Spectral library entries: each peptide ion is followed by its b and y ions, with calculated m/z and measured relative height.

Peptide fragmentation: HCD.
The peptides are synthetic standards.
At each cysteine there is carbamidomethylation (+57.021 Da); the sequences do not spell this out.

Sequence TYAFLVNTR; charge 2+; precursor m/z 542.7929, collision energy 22
175.119 1 y1+
265.118 54 b2+
276.167 2 y2+
301.685 1 y5++
336.155 33 b3+
375.219 1 y6++
390.210 12 y3+
410.737 4 y7++
483.224 10 b4+
489.278 29 y4+
492.269 4 y8++
596.308 7 b5+
602.362 33 y5+
695.376 3 b6+
749.430 43 y6+
809.419 1 b7+
820.468 100 y7+
910.467 1 b8+
983.531 2 y8+

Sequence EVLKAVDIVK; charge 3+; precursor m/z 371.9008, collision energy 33
147.113 96 y1+
180.136 1 y3++
229.118 49 b2+
246.181 100 y2+
359.265 29 y3+
386.750 21 y7++
443.292 3 y8++
470.297 2 b4+
474.292 68 y4+
541.334 2 b5+
573.361 18 y5+
640.403 3 b6+
644.398 57 y6+
772.493 11 y7+

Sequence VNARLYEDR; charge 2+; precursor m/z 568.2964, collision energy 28
175.119 89 y1+
214.119 13 b2+
285.156 4 b3+
290.146 87 y2+
419.188 5 y3+
426.222 3 y6++
441.257 8 b4+
461.741 9 y7++
518.762 3 y8++
554.341 4 b5+
582.252 15 y4+
695.336 22 y5+
717.404 9 b6+
846.447 92 b7+
961.474 100 b8+

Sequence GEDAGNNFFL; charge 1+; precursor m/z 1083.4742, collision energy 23
187.071 1 b2+
279.170 3 y2+
302.098 2 b3+
373.135 3 b4+
426.239 1 y3+
430.157 1 b5+
540.282 5 y4+
544.200 13 b6+
654.325 5 y5+
658.243 31 b7+
711.346 12 y6+
782.383 14 y7+
805.311 100 b8+
897.410 16 y8+
952.380 70 b9+

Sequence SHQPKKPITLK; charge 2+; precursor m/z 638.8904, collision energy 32
147.113 13 y1+
225.098 100 b2+
260.197 8 y2+
350.242 2 y6++
353.157 64 b3+
361.245 8 y3+
526.845 3 y9++
565.838 9 b10++
571.381 28 y5+
595.374 4 y10++
699.476 7 y6+
706.399 4 b6+
827.571 3 y7+
916.536 3 b8+
924.624 83 y8+
1052.683 8 y9+

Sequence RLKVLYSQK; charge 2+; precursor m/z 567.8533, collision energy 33
147.113 100 y1+
275.171 19 y2+
362.203 51 y3+
494.801 20 b8++
497.356 24 b4+
525.267 15 y4+
610.440 41 b5+
773.503 66 b6+
860.535 42 b7+
988.594 46 b8+

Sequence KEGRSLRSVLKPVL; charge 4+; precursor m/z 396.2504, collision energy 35
132.102 32 y1+
231.170 4 y2+
258.145 1 b2+
328.223 6 y3+
338.533 1 b9+++
376.228 5 b10+++
414.246 3 b7++
418.926 5 b11+++
442.286 8 y12+++
451.277 10 b12+++
456.318 1 y4+
457.762 1 b8++
484.300 1 b13+++
485.300 30 y13+++
507.296 6 b9++
563.838 100 b10++
627.886 29 b11++

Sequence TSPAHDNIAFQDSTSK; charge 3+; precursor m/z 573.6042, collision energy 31
147.113 24 y1+
189.087 42 b2+
234.145 8 y2+
335.193 7 y3+
362.156 7 b7++
406.693 21 y7++
418.698 6 b8++
422.225 16 y4+
537.251 41 y5+
555.775 6 y10++
649.294 9 b12++
665.310 45 y6+
681.818 24 y12++
723.306 34 b7+
765.863 92 y14++
809.379 11 y15++
812.378 100 y7+
836.390 23 b8+
883.416 39 y8+
907.427 22 b9+

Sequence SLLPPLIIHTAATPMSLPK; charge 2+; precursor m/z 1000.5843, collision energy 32
147.113 6 y1+
201.123 28 b2+
244.166 64 y2+
314.207 9 b3+
357.250 5 y3+
411.260 3 b4+
444.282 4 y4+
508.313 6 b5+
621.397 4 b6+
672.375 18 y6+
690.389 2 y13++
734.481 6 b7+
773.423 5 y7+
795.458 7 y15++
843.984 100 y16++
847.565 3 b8+
900.526 5 y17++
915.497 8 y9+
1016.544 15 y10+
1085.672 2 b10+
1153.603 20 y11+
1156.709 2 b11+
1266.688 14 y12+
1328.794 4 b13+
1379.771 5 y13+
1492.856 2 y14+
1589.908 13 y15+
1686.961 11 y16+

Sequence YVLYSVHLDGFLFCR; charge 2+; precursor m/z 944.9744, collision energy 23
175.119 7 y1+
263.139 21 b2+
335.150 13 y2+
376.223 32 b3+
482.218 17 y3+
539.286 19 b4+
595.302 15 y4+
626.318 12 b5+
675.835 15 y11++
725.387 18 b6+
757.366 45 y12++
799.392 58 y6+
813.909 85 y13++
862.446 45 b7+
863.443 15 y14++
914.419 62 y7+
975.530 33 b8+
1027.503 50 y8+
1090.557 43 b9+
1147.578 5 b10+
1164.562 100 y9+
1263.630 17 y10+
1294.647 11 b11+
1350.662 36 y11+
1407.731 12 b12+
1513.726 5 y12+

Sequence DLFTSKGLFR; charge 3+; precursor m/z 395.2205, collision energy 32
175.119 37 y1+
229.118 10 b2+
310.698 12 y5++
322.187 13 y2+
354.214 12 y6++
404.737 26 y7++
435.271 8 y3+
478.272 11 y8++
492.293 100 y4+
620.388 25 y5+
707.420 64 y6+
808.468 18 y7+

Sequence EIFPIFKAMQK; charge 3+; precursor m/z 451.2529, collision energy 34
147.113 88 y1+
275.171 18 y2+
406.212 13 y3+
433.252 10 y7++
477.249 23 y4+
481.778 92 y8++
605.344 39 y5+
752.412 100 y6+
865.496 49 y7+